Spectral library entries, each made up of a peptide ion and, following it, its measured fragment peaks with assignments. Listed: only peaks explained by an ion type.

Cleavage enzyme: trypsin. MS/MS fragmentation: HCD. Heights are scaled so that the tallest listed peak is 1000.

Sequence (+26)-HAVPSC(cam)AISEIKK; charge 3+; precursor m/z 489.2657
-----
334.187 (1000) "b3"
129.102 (585) "y1-H2O"
604.367 (583) "y5"
133.043 (387) "imm C(cam)"
587.292 (334) "b11-H2O 2+"
275.208 (254) "y2"
235.119 (243) "b2"
749.338 (228) "b7"
717.450 (218) "y6"
500.261 (213) "b5-H2O"
788.488 (180) "y7"
678.303 (159) "b6"
147.113 (156) "y1"
330.166 (152) "int ISE"
242.186 (149) "int IK"
306.192 (143) "a3"
518.271 (143) "b5"
217.082 (140) "int SE"
250.635 (125) "b5-H2O 2+"
388.292 (123) "y3"
721.340 (90) "a7"
330.649 (89) "b6-H2O 2+"
312.155 (87) "int ISE-H2O"
216.123 (85) "b4 2+"
130.087 (75) "y1-NH3"
110.072 (72) "imm H"
257.196 (65) "y2-H2O"
164.082 (59) "b1"
-----
Assignment confidence: fairly confident

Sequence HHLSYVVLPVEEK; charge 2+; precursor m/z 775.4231
-----
275.125 (1000) "b2"
601.320 (826) "y5"
110.072 (779) "imm H"
370.199 (414) "b3-H2O"
251.151 (335) "int HL"
136.076 (277) "imm Y"
147.113 (260) "y1"
129.103 (248) "y1-H2O"
1162.633 (244) "y10"
949.519 (237) "b8"
387.188 (229) "y3-H2O"
1275.712 (211) "y11"
258.143 (208) "y2-H2O"
276.156 (208) "y2"
326.172 (194) "int PVE"
836.433 (189) "b7"
714.404 (186) "y6"
247.130 (165) "a2"
197.129 (164) "int PV"
455.215 (149) "int PVEE"
223.156 (144) "int HL-CO"
706.894 (139) "y12 2+"
813.474 (135) "y7"
388.210 (131) "b3"
405.200 (127) "y3"
737.372 (126) "b6"
169.134 (121) "int PV-CO"
130.087 (120) "y1-NH3"
-----
Assignment confidence: confident